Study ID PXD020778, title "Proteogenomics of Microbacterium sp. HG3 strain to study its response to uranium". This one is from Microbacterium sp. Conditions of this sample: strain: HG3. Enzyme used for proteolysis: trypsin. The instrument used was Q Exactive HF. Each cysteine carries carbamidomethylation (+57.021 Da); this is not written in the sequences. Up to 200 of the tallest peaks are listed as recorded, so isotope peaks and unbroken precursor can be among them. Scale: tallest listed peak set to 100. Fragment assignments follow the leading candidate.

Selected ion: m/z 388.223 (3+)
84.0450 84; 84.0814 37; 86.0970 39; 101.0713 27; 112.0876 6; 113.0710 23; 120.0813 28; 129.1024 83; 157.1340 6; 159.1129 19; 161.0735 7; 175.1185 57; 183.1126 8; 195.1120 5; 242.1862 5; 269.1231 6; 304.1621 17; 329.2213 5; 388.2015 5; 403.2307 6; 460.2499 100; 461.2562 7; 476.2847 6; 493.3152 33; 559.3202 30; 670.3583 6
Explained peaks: y1 = 175.1185 | y2 = 304.1621 | y3 = 403.2307 | y4 = 460.2499 | y5 = 559.3202 | b2 = 242.1862 | b3 = 329.2213 | b4 = 476.2847 | y6-17 = 670.3583 | Imm-E-18 = 84.0450 | Imm-K-17 = 84.0814 | Imm-L/I = 86.0970 | Imm-Q = 101.0713 | Imm-R-17 = 112.0876 | Imm-F = 120.0813 | y4 13C = 461.2562
Leading candidate: KISFQVGVER (confidence 99%)
Mods: none
Elemental formula: C52H87N15O15
Monoisotopic mass: 1161.6506 Da
Bond coverage: 8 of 9
Protein: Large ribosomal subunit protein bL19 (rplS, A0A4Y4B2M0)
Position in protein: 68-77
Neutral mass: 1161.647 Da